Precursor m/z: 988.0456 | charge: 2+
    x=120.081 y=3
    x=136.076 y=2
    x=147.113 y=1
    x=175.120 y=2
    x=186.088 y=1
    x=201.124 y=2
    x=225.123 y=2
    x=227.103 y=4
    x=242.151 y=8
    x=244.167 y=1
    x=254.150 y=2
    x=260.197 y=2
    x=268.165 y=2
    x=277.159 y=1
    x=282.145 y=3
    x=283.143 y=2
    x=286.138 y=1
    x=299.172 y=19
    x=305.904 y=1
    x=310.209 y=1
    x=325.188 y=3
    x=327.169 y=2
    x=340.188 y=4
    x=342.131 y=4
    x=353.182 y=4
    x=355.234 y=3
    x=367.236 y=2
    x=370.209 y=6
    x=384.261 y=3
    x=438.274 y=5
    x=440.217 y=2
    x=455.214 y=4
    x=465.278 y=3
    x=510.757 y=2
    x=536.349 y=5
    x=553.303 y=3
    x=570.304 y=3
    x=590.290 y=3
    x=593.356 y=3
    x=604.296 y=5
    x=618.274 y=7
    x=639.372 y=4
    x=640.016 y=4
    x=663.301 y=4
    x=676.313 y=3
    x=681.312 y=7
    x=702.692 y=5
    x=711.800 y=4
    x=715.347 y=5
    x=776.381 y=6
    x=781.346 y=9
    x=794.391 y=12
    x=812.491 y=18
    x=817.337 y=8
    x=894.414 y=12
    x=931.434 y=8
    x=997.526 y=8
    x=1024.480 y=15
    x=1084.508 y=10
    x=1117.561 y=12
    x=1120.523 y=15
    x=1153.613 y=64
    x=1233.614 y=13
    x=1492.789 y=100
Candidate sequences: {"LQGLAPELPEDLYYLIK": 0.95}
Modifications: none; Elemental formula: C94H147N19O27; Mass error: +2.7 ppm; Intensity explained: 58%; Cleavages seen: 8 of 16; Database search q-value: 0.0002; Protein's organism: Toxoplasma gondii; Precursor neutral mass: 1974.077 Da
What each peak is: 147.113: y1; 260.197: y2; 536.349: y4; 812.491: y6; 1153.613: y9; 1492.789: y12; 242.151: b2; 299.172: b3; 225.123: b2-NH3; 282.145: b3-NH3; 465.278: b5-H2O; 186.088: QG internal; 227.103: PE internal; 340.188: PEL internal; 342.131: PED internal; 370.209: QGLA internal; 440.217: LYY internal; 455.214: LPED internal; 553.303: LYYL internal; 618.274: PEDLY internal; 681.312: PELPED internal; 781.346: PEDLYY internal; 136.076: imm. Y

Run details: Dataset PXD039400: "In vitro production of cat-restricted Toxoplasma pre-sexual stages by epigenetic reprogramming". The study covers Homo sapiens and Toxoplasma gondii RH. Sample details: strain: RH AP2XII-1 mAID / AP2XI-2 mAID; material: infected human foreskin fibroblast cells; genotype: AP2XII-1 and AP2XI-2 conditional double knockdown (auxin-inducible degron); treatment: indole-3-acetic acid (AP2 depletion); time: 48 h; medium: DMEM with 10% fetal bovine serum. Proteins were subjected to digestion with trypsin. Acquisition instrument: Q Exactive HF.